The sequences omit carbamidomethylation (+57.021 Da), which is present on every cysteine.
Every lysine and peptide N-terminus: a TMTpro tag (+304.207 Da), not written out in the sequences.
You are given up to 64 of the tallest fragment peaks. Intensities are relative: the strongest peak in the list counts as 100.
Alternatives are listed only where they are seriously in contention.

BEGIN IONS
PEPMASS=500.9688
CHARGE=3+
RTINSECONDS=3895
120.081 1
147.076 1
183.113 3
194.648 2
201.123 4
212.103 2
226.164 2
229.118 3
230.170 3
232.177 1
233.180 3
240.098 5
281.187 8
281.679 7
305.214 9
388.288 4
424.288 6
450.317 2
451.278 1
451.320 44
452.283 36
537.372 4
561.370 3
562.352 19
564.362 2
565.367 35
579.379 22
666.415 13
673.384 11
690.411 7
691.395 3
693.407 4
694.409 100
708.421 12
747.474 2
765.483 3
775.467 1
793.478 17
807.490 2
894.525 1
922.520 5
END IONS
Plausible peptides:
1) FLEVEQK	almost certain, 99%
Elemental formula: C57[13C]14H115N11[15N]4O19
Calculated mass: 1499.8845 Da
Bond coverage: 6 of 6
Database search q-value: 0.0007
From protein: Phosphoinositide phospholipase C (Plch2, A0A8I6GLE1)
Position in protein: 409-415
Species: Rattus norvegicus
Observed mass: 1499.885 Da
Order taken from the database: none
Fragment assignments: 694.41 b3+ | 451.32 y1+ | 452.28 b1+ | 565.37 b2+ | 579.38 y2+ | 562.35 y2-NH3+ | 793.48 b4+ | 666.42 a3+ | 708.42 y3+ | 305.21 tag ion | 690.41 y3-H2O+ | 281.68 y2-NH3++ | 424.29 a1+ | 922.52 b5+ | 201.12 internal EV-CO | 537.37 a2+ | 765.48 a4+ | 229.12 internal EV | 691.40 y3-NH3+ | 561.37 y2-H2O+ | 226.16 y1++ | 807.49 y4+ | 120.08 imm(F) | 775.47 b4-H2O+ | 894.53 a5+

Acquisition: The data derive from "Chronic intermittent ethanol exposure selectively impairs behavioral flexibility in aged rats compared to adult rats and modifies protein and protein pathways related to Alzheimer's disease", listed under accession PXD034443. In terms of species, the sample is from Rattus norvegicus. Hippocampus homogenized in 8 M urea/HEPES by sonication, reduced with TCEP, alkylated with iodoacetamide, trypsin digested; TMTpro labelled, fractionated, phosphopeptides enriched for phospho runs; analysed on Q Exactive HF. Sample details: material: hippocampus; time: aged (70 weeks old at start); tmt mix: ethanol gavage and water gavage rats; fraction: 6. Enzyme used for proteolysis: trypsin. Spectra from Q Exactive HF.